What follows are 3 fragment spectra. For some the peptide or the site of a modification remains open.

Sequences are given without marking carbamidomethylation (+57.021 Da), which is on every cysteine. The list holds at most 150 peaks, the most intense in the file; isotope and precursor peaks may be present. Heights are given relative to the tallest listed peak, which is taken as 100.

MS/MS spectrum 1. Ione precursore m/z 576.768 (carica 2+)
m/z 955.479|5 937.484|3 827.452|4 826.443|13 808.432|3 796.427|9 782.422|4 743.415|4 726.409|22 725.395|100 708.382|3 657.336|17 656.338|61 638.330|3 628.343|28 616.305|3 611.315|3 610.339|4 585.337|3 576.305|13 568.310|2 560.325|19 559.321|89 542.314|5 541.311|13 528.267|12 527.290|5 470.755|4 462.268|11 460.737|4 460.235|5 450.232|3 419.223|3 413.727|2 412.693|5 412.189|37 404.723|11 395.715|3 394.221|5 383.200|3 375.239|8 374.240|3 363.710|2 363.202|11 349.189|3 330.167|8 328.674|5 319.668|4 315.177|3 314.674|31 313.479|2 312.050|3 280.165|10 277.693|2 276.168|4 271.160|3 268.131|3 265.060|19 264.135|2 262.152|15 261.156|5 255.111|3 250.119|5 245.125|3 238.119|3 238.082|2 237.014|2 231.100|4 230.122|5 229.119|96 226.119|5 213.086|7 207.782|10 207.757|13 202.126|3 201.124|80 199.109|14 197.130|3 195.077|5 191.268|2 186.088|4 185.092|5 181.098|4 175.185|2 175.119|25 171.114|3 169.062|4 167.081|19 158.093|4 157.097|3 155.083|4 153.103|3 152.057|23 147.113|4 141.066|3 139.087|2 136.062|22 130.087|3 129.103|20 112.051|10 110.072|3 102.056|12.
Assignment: VETPS(ph)PSISR
Match probability: 0.99
Bonds covered: 7 of 9
Fragment matches: y1 at 175.119, y2 at 262.152, y3 at 375.239, y4 at 462.268, y5 at 559.321, y5^2 at 280.165, y7^2 at 412.189, b2 at 229.119, b3 at 330.167, y1-17 at 158.093, y2-17 at 245.125, y5-18 at 541.311, y5-18^2 at 271.160, y6-98 at 628.343, y6-98^2 at 314.674, y7-98 at 725.395, y7-98^2 at 363.202, y8-98 at 826.443, y8-98^2 at 413.727, y9-98 at 955.479, a2 at 201.124, internal PS-28 at 157.097, internal PS-18 at 167.081, internal TP-28 at 171.114, internal TP-18 at 181.098, internal PS at 185.092, internal TP at 199.109, internal ET-18 at 213.086, internal ET at 231.100, internal PS(ph) at 265.060, immonium E at 102.056, a2 M+1 at 202.126, b2 M+1 at 230.122, y6-98^2 M+1 at 315.177, y7^2 M+1 at 412.693, y5-18 M+1 at 542.314, y5 M+1 at 560.325, y8-98 M+1 at 827.452

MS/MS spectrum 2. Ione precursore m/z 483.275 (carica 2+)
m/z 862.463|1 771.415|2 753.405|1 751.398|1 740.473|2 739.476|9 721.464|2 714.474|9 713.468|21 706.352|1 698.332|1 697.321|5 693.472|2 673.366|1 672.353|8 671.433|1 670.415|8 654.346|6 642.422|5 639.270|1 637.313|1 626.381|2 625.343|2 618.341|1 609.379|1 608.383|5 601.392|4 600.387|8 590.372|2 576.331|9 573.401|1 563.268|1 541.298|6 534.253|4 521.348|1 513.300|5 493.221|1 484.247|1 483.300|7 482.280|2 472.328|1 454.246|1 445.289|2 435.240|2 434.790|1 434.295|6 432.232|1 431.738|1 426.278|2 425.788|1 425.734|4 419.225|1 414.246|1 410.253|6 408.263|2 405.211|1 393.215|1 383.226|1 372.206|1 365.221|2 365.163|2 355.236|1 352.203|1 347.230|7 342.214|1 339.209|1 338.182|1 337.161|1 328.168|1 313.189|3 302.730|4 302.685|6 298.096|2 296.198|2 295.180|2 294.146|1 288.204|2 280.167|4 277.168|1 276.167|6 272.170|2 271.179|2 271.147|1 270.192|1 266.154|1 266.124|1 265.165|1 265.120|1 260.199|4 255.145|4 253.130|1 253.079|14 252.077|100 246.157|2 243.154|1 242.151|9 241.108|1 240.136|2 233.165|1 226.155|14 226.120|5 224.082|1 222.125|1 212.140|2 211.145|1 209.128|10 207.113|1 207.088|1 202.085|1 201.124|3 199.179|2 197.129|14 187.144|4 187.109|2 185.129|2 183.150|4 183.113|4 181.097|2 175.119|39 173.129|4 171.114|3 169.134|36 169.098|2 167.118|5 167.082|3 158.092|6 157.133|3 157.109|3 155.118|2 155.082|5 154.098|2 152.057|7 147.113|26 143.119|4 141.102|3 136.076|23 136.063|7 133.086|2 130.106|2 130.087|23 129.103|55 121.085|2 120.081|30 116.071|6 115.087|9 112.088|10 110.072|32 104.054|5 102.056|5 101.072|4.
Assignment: KPS(ph)LLSLK
Match probability: 0.95
Bonds covered: 6 of 7
Fragment matches: y1 at 147.113, y2 at 260.199, y3 at 347.230, y5 at 573.401, y7^2 at 419.225, b2 at 226.155, b6 at 706.352, y1-18 at 129.103, y1-17 at 130.087, y6-98 at 642.422, y7-98 at 739.476, b2-17 at 209.128, b3-98 at 295.180, b4-98 at 408.263, b5-98 at 521.348, b6-98 at 608.383, b7-98 at 721.464, a3 at 365.163, y1-18 M+1 at 130.106, y7-98 M+1 at 740.473

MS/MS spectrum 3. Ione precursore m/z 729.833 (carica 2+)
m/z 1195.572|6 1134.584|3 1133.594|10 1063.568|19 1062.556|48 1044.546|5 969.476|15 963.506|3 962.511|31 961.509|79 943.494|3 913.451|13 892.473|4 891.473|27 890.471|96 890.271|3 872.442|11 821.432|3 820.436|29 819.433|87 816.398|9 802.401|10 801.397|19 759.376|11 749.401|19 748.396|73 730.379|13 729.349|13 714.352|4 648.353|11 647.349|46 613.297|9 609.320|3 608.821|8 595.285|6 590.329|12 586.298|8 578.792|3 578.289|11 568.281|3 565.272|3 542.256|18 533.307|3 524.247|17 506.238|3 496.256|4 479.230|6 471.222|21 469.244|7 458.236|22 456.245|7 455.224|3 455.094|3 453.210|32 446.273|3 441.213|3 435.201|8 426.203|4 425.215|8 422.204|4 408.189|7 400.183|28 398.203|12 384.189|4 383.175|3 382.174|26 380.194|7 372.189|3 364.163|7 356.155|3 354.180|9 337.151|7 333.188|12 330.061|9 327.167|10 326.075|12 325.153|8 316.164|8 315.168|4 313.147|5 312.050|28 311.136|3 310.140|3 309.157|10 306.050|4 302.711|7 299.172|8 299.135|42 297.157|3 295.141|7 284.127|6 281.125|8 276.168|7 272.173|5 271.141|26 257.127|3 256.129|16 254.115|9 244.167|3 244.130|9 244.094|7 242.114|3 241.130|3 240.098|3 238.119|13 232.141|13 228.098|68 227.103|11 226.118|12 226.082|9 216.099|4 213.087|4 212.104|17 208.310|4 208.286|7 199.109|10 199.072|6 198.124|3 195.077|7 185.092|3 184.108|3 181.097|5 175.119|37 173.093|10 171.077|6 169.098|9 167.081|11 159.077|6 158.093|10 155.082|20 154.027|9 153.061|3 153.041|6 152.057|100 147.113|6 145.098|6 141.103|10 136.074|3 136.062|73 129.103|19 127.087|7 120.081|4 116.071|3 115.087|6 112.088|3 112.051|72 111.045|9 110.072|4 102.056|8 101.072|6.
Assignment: SGT(ph)ATAAATGGSLGTR
Match probability: 0.75
Not ruled out: S(ph)GTATAAATGGSLGTR 0.20
The fragments leave the site open.
Fragment matches, taking the likeliest candidate: y1 at 175.119, y2 at 276.168, y3 at 333.188, y4 at 446.273, y5 at 533.307, y6 at 590.329, y7 at 647.349, y8 at 748.396, y9 at 819.433, y10 at 890.471, y11 at 961.509, y12 at 1062.556, y13 at 1133.594, b3 at 326.075, y1-17 at 158.093, y3-17 at 316.164, y11-18 at 943.494, y12-18 at 1044.546, y14-98^2 at 608.821, b3-98 at 228.098, b4-98 at 299.135, b5-98 at 400.183, b6-98 at 471.222, b7-98 at 542.256, b8-98 at 613.297, internal AT-28 at 145.098, internal AT-18 at 155.082, internal TG at 159.077, internal AT at 173.093, internal TGG at 216.099, internal ATA-18 at 226.118, internal ATA at 244.130, internal ATAA at 315.168, immonium R-17 at 112.088, y14-98^2 M+1 at 609.320, y7 M+1 at 648.353, y8 M+1 at 749.401, y9 M+1 at 820.436, y9 M+2 at 821.432, y10 M+1 at 891.473, y10 M+2 at 892.473, y11 M+1 at 962.511, y11 M+2 at 963.506, y12 M+1 at 1063.568

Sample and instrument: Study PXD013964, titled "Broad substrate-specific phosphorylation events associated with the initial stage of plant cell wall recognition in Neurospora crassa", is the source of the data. The sample was taken from Neurospora crassa. The peptides result from digestion with trypsin. Mass spectrometer used: Q Exactive.